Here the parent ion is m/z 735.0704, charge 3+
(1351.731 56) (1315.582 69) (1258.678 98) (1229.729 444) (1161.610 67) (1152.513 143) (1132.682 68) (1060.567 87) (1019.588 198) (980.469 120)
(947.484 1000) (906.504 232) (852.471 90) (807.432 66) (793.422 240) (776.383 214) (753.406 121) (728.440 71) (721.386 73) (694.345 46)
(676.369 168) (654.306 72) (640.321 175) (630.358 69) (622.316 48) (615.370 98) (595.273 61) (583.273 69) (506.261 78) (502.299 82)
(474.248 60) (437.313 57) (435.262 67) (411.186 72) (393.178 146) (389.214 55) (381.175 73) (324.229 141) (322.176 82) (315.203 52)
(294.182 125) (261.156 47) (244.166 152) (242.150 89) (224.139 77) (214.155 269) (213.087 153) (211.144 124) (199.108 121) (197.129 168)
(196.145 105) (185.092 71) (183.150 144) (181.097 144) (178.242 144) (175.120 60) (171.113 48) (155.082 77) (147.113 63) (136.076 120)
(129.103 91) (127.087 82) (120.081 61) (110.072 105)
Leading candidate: IHFNQIVPPADVDVIMVAPK
ID confidence: 0.90
Modified residues: none | Molecular formula: C102H163N25O27S | Bonds covered: 6 of 19 | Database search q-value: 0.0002 | Observed mass: 2202.189 Da | Specificity: one end was not made by the enzyme
Annotated peaks:
(1351.731 56)(y13) (1315.582 69)(?) (1258.678 98)(?) (1229.729 444)(?) (1161.610 67)(?) (1152.513 143)(?) (1132.682 68)(?) (1060.567 87)(?) (1019.588 198)(?) (980.469 120)(?)
(947.484 1000)(?) (906.504 232)(?) (852.471 90)(b7) (807.432 66)(?) (793.422 240)(?) (776.383 214)(?) (753.406 121)(b6) (728.440 71)(?) (721.386 73)(?) (694.345 46)(?)
(676.369 168)(y13++) (654.306 72)(?) (640.321 175)(b5) (630.358 69)(?) (622.316 48)(b5-H2O) (615.370 98)(?) (595.273 61)(?) (583.273 69)(?) (506.261 78)(?) (502.299 82)(?)
(474.248 60)(?) (437.313 57)(?) (435.262 67)(?) (411.186 72)(?) (393.178 146)(?) (389.214 55)(?) (381.175 73)(?) (324.229 141)(?) (322.176 82)(?) (315.203 52)(y3)
(294.182 125)(?) (261.156 47)(?) (244.166 152)(y2) (242.150 89)(?) (224.139 77)(?) (214.155 269)(?) (213.087 153)(?) (211.144 124)(?) (199.108 121)(?) (197.129 168)(?)
(196.145 105)(?) (185.092 71)(?) (183.150 144)(?) (181.097 144)(?) (178.242 144)(?) (175.120 60)(?) (171.113 48)(?) (155.082 77)(?) (147.113 63)(y1) (136.076 120)(?)
(129.103 91)(y1-H2O) (127.087 82)(?) (120.081 61)(imm(F)) (110.072 105)(imm(H))

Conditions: Material from Moorella thermoacetica ATCC 39073 was analysed. Sample conditions: strain: ATCC 39073. The proteins were cleaved with trypsin. Data were collected with HCD fragmentation on Orbitrap Fusion Lumos.